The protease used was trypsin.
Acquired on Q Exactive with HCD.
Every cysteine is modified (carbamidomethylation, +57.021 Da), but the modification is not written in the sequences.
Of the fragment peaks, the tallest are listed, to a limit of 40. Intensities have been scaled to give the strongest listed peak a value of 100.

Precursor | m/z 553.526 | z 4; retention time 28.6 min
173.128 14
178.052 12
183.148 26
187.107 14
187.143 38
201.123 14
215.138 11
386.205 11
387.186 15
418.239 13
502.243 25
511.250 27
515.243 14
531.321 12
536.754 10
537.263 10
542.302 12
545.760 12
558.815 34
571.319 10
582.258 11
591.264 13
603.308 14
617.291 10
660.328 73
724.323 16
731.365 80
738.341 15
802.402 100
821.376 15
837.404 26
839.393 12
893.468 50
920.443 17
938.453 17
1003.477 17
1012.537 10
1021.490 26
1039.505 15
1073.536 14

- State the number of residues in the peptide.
  21 residues in total.

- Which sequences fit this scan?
  VTGDHVDLTTCPLAAGAQQEK (prob. 0.90)

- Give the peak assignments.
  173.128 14 a2
178.052 12 none
183.148 26 none
187.107 14 none
187.143 38 LT-CO internal
201.123 14 b2
215.138 11 LT internal
386.205 11 y3-H2O
387.186 15 y3-NH3
418.239 13 none
502.243 25 none
511.250 27 b10-H2O++
515.243 14 y4-NH3
531.321 12 none
536.754 10 none
537.263 10 none
542.302 12 none
545.760 12 none
558.815 34 none
571.319 10 none
582.258 11 none
591.264 13 b11-H2O++
603.308 14 y5
617.291 10 none
660.328 73 y6
724.323 16 b7
731.365 80 y7
738.341 15 none
802.402 100 y8
821.376 15 none
837.404 26 b8
839.393 12 none
893.468 50 none
920.443 17 b9-H2O
938.453 17 b9
1003.477 17 none
1012.537 10 y10
1021.490 26 b10-H2O
1039.505 15 b10
1073.536 14 none

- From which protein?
  Cystatin-M (CST6, Q15828), residues 103 to 123.